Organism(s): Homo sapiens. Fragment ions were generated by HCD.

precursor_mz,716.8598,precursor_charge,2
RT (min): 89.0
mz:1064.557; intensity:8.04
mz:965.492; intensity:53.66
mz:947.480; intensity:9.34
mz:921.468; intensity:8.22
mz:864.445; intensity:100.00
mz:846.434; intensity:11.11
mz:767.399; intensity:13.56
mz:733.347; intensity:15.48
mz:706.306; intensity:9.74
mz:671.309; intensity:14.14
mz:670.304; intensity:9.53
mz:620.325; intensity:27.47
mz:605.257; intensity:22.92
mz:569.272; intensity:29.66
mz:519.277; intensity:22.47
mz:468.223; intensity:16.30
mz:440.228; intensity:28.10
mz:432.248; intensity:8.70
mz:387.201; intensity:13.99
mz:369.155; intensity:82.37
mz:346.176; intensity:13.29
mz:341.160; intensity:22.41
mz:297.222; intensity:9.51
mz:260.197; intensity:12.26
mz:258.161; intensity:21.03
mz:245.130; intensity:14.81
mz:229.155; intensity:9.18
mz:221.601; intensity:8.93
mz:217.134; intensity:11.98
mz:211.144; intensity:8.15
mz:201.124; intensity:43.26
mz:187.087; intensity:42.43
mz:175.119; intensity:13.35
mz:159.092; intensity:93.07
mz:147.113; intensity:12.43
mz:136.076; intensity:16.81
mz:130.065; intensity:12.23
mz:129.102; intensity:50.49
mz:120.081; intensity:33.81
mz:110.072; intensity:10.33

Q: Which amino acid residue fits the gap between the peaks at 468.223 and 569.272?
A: The step is 101.049; threonine (T) has residue mass 101.048 and matches it.

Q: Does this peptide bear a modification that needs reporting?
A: Yes, report cyclisation to pyroglutamate on the N-terminus.

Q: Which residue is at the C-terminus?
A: L/I (leucine or isoleucine).

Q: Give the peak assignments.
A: [(260.197, "y2"), (432.248, "y4"), (519.277, "y5"), (620.325, "y6"), (767.399, "y7"), (864.445, "y8"), (965.492, "y9"), (1064.557, "y10"), (369.155, "b3"), (468.223, "b4"), (569.272, "b5"), (846.434, "y8-H2O"), (947.480, "y9-H2O"), (341.160, "a3"), (440.228, "a4"), (201.124, "internal-VT"), (217.134, "internal-PF-CO"), (245.130, "internal-PF"), (346.176, "internal-TPF"), (387.201, "internal-WVT"), (605.257, "internal-PFTSGD"), (120.081, "Imm-F"), (159.092, "Imm-W")]

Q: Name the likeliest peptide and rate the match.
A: (pyro)-QAWVTPFTSGDKI, confident

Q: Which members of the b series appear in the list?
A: b3, b4 and b5.

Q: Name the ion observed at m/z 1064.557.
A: The peak at m/z 1064.557 is the ion y10, which here means the last 10 residues (VTPFTSGDKI), charge 1+.

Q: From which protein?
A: Short-chain specific acyl-CoA dehydrogenase, mitochondrial (ACADS, P16219), residues 137 to 149.